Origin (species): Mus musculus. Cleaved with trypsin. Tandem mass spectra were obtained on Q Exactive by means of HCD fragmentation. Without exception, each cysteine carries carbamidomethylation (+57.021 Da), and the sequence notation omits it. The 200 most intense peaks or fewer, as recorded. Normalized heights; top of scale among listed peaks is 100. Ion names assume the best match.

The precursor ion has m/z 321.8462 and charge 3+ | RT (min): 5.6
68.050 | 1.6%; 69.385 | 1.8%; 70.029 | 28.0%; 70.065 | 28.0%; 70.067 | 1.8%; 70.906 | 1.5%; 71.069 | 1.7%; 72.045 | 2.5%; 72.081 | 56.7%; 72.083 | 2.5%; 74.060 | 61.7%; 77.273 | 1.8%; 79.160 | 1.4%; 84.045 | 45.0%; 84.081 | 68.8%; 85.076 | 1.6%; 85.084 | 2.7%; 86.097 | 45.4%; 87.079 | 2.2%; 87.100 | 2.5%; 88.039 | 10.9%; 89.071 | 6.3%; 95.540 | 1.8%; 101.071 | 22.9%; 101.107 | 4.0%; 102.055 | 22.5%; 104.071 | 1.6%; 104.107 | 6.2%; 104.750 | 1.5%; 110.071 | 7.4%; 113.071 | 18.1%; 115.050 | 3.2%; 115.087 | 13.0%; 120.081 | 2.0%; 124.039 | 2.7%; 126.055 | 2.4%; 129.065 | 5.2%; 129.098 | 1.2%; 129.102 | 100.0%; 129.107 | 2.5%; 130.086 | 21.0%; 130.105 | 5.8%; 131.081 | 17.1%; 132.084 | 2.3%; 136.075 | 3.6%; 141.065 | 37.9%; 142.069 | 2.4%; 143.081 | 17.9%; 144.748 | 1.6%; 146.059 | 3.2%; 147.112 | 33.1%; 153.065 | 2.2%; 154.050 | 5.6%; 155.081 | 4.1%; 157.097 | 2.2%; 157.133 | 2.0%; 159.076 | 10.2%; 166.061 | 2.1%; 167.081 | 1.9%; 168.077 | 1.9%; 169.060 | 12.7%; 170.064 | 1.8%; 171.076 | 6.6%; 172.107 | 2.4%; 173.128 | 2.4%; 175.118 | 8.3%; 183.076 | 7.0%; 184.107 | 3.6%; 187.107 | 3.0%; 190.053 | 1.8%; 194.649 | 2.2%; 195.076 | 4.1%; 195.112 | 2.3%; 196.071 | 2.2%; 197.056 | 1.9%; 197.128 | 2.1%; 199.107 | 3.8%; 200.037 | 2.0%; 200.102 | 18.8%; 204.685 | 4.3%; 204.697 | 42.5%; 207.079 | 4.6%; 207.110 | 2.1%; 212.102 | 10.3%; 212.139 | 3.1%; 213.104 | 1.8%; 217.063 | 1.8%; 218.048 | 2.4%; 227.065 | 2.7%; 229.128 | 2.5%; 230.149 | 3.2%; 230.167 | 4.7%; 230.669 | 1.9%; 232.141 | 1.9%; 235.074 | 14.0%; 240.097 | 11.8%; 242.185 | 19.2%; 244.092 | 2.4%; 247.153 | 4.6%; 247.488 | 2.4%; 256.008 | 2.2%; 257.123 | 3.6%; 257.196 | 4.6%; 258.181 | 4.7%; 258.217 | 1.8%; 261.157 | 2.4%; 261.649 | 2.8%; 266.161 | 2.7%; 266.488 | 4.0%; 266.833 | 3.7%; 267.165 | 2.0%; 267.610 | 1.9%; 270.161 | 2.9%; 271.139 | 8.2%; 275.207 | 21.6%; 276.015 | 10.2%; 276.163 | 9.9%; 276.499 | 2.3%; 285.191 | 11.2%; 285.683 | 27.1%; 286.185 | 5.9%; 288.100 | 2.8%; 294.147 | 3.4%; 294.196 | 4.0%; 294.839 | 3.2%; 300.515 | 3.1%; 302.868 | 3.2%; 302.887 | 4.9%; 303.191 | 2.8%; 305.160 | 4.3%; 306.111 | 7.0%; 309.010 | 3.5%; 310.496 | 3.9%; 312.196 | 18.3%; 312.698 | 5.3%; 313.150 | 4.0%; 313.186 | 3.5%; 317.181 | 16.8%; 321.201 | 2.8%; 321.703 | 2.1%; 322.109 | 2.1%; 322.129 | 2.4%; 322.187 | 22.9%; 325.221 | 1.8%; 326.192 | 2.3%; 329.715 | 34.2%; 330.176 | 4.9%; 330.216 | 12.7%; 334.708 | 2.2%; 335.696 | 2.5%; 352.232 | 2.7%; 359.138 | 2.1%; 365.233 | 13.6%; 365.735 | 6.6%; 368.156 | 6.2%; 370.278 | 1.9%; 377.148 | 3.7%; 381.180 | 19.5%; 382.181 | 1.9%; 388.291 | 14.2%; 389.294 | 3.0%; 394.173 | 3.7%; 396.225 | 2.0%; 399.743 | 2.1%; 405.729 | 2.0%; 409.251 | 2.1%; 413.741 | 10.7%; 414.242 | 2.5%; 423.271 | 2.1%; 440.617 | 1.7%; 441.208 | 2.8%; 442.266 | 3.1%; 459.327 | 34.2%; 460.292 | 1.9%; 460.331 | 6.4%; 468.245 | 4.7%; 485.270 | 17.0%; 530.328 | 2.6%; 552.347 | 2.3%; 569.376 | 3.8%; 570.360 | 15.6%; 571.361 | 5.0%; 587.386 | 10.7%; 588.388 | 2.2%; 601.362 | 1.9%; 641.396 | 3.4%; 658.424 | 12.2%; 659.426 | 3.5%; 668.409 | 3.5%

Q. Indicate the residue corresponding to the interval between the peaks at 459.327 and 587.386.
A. Here the gap is 128.059, a match for glutamine (Q) with its residue mass of 128.059.

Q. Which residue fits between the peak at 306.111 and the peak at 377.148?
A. A gap of 71.037 fits alanine (A), residue mass 71.037.

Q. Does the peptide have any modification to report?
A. Yes. What should be reported: oxidation on M1.

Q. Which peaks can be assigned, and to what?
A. 147.112: y1+ +K, 74.060: y1++, 275.207: y2+ +K, 388.291: y3+ +L, 194.649: y3++, 459.327: y4+ +A, 230.167: y4++, 587.386: y5+ +Q, 294.196: y5++, 658.424: y6+ +A, 329.715: y6++, 365.233: y7++ +A, 235.074: b2+ +M[Oxidation]S, 306.111: b3+ +A, 377.148: b4+ +A, 129.102: y1-H2O+, 130.086: y1-NH3+, 257.196: y2-H2O+, 258.181: y2-NH3+, 370.278: y3-H2O+, 570.360: y5-NH3+, 285.683: y5-NH3++, 641.396: y6-NH3+, 399.743: y8-H2O++, 171.076: b2-CH4SO+, 217.063: b2-H2O+, 288.100: b3-H2O+, 313.150: b4-CH4SO+, 359.138: b4-H2O+, 441.208: b5-CH4SO+, 207.079: a2+, 300.515: precursor-CH4SO+++, 271.139: internal-AAQ, 313.186: internal-QAL, 84.045: immonium Q-NH3, 84.081: immonium K-NH3, 86.097: immonium L/I, 101.071: immonium Q, 101.107: immonium K, 85.084: immonium K-NH3 M+1, 87.100: immonium L/I M+1, 130.105: y1-H2O+ M+1, 230.669: y4++ M+1, 286.185: y5-NH3++ M+1, 330.216: y6++ M+1, 365.735: y7++ M+1, 389.294: y3+ M+1, 460.331: y4+ M+1, 571.361: y5-NH3+ M+1, 588.388: y5+ M+1, 659.426: y6+ M+1

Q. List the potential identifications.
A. M[Oxidation]SAAQALKK
Confidence in the match: firm

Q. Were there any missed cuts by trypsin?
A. 1, on the C-terminal side of K8.

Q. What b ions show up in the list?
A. b2, b3 and b4.

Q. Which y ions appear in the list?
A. y1, y2, y3, y4, y5, y6 and y7.